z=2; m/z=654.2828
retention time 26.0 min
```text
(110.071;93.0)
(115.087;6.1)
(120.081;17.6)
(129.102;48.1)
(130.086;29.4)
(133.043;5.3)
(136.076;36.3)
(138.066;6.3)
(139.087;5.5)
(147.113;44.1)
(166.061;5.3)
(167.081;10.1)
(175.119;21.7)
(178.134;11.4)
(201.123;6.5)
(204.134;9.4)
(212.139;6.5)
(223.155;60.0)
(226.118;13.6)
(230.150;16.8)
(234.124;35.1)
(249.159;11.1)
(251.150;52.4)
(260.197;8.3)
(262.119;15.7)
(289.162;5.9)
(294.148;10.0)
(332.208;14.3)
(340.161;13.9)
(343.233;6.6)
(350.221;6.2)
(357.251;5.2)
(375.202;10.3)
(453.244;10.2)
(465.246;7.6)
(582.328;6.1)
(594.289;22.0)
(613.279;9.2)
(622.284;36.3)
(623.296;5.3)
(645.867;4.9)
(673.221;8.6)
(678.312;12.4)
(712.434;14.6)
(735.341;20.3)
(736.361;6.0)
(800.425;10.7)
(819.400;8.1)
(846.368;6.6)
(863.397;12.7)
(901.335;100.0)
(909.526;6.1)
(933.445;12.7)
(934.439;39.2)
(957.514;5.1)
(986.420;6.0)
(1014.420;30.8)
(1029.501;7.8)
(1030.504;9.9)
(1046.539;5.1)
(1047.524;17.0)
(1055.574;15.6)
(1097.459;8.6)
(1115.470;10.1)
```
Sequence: C(pyrocam)DEERLDIM(ox)K
Reliability: doubtful, 35%
Other possibilities: nothing close
Annotated peaks: b7 at 901.335 | y1-H2O at 129.102 | y1 at 147.113 | prec-CH4SO 2+ at 622.284 | b8 at 1014.420 | y1-NH3 at 130.086 | y2-CH4SO at 230.150 | y2 at 294.148 | b9-CH4SO at 1097.459 | b5 at 673.221 | y3-CH4SO at 343.233 | a8 at 986.420

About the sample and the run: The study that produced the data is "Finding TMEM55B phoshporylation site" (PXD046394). Sample species: Homo sapiens. Recorded for this sample: strain: U2OS; material: cells; genotype: TMEM55B wild type-GFP expression (adenovirus); extract: GFP pull-down, gel band, chymotrypsin digest. Data were collected with HCD fragmentation on Orbitrap Fusion Lumos.